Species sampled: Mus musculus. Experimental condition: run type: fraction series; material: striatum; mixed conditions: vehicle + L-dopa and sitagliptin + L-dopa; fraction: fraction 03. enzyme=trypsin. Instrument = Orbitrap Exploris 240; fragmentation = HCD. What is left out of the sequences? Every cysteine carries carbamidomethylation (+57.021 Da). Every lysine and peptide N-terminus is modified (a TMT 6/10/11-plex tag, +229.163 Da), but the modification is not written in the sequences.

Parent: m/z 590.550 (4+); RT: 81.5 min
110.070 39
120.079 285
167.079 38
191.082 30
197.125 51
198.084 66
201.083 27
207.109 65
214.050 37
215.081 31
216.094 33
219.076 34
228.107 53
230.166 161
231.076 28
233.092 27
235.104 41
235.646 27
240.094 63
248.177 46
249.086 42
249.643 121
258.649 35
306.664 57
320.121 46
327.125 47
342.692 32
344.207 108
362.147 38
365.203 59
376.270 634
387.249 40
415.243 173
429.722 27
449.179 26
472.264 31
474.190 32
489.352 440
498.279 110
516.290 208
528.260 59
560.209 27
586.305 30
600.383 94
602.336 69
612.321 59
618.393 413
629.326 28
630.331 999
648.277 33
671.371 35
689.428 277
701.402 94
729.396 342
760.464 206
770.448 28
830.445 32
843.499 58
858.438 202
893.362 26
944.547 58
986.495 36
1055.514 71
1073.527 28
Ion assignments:
y1: 376.270
y2: 489.352
y3: 618.393
y4: 689.428
y5: 760.464
b1: 344.207
b2: 415.243
b3: 516.290
b4: 630.331
b5: 729.396
b6: 858.438
b7: 986.495
b8: 1073.527
y3-18: 600.383
b3-18: 498.279
b4-18: 612.321
b8-18: 1055.514
a2: 387.249
a4: 602.336
a5: 701.402
a6: 830.445
int(TN-18): 198.084
int(AE): 201.083
int(SF-28): 207.109
int(TM-18): 215.081
int(TN): 216.094
int(M[+15.9949]T-18): 231.076
int(TM): 233.092
int(SF): 235.104
int(M[+15.9949]T): 249.086
imm(F): 120.079
whole tag: 230.166
ID: NATNVEQSFM[+15.9949]TMAAEIK, tentative / NATNVEQSFMTM[+15.9949]AAEIK, tentative
The peaks do not settle the modification site.
Source protein: Ras-related protein Rab-1A (Rab1a, P62821); Protein positions: 157-173; Precursor neutral mass: 2358.171 Da